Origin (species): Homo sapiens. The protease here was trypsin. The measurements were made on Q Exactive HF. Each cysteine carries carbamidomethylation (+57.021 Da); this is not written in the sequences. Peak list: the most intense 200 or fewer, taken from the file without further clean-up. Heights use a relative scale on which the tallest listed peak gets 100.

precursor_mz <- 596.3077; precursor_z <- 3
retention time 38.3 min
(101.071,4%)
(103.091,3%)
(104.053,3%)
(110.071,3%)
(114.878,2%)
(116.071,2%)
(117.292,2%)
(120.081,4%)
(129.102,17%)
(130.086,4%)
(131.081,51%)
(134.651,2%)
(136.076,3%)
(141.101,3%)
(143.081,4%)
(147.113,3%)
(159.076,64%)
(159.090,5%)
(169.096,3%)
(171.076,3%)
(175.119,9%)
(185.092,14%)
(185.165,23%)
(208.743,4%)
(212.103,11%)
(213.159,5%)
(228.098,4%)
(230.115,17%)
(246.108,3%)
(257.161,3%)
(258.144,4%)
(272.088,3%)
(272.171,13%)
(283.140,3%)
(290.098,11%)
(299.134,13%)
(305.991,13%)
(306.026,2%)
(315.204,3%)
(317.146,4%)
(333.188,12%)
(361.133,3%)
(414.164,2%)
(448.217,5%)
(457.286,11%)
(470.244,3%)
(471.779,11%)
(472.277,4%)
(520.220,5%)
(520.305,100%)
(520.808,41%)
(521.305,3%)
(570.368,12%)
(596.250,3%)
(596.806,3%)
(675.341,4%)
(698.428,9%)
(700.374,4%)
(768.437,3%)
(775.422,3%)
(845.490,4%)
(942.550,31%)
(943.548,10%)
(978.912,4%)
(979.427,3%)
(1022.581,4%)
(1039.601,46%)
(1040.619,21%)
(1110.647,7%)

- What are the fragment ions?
  101.071: immonium Q | 120.081: immonium F | 131.081: a2 | 141.101: int. AP-CO | 143.081: int. AA | 159.076: b2 | 169.096: int. AP | 175.119: y1 | 212.103: b3-H2O | 228.098: int. SAS-H2O | 230.115: b3 | 246.108: int. SAS | 272.088: int. SSD-H2O | 272.171: y2 | 290.098: int. SSD | 299.134: b4-H2O | 317.146: b4 | 361.133: int. ASSD | 457.286: y4 | 471.779: y8^2 | 472.277: y8^2 13C | 520.305: y9^2 | 520.808: y9^2 13C | 521.305: y9^2 13C2 | 570.368: y5 | 698.428: y6 | 700.374: y13^2 | 845.490: y7 | 942.550: y8 | 943.548: y8 13C | 1022.581: y9-NH3 | 1039.601: y9 | 1110.647: y10

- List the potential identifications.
  1. SAASASSDAPPFQLGKPR (99%)

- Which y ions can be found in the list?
  y1, y2, y4, y5, y6, y7, y8, y9, y10 and y13.